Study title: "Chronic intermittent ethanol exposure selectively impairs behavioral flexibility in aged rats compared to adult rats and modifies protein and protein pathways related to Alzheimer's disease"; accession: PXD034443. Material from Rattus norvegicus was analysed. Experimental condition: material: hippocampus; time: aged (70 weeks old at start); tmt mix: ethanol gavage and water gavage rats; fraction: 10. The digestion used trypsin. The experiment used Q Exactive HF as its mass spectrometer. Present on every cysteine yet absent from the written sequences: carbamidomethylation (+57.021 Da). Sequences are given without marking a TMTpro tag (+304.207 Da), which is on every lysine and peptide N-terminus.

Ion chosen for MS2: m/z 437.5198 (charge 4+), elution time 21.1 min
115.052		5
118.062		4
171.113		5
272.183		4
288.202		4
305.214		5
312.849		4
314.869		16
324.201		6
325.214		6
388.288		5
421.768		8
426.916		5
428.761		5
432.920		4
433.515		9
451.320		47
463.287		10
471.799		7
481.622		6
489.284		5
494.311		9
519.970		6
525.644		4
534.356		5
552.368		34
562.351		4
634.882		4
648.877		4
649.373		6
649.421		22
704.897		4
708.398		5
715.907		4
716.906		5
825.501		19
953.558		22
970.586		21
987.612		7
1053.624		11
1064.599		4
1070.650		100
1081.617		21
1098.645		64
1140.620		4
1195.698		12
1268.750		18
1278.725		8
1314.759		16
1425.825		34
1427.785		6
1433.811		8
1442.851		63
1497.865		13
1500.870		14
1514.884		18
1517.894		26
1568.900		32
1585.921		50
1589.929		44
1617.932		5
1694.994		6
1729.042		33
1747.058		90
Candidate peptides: {"RRPQQQPTK": "99%"}
Modifications: only the fixed ones | Molecular formula: C63[13C]14H133N21[15N]4O20 | Monoisotopic mass: 1746.0510 Da | Error: -0.5 ppm | Intensity explained: 49% | Bonds covered: 5 of 8 | Protein match: Thioredoxin-related transmembrane protein 1 (Tmx1, A0A8I6A1Z5) | Taxon: Rattus norvegicus | Measured neutral mass: 1746.050 Da
Marked peaks: a6+ at 1070.650, p+ at 1747.058, b6+ at 1098.645, y1+ at 451.320, y2+ at 552.368, b5-NH3+ at 953.558, y3+ at 649.421, b5+ at 970.586, b6-NH3+ at 1081.617, b4-NH3+ at 825.501, y8-H2O+ at 1268.750, b7+ at 1195.698, b4++ at 421.768, b8-H2O+ at 1278.725, y3++ at 325.214, b8++ isotope at 649.373, b5+++ at 324.201, y2-H2O+ at 534.356, tag ion at 305.214, b8++ at 648.877, b8+++ at 432.920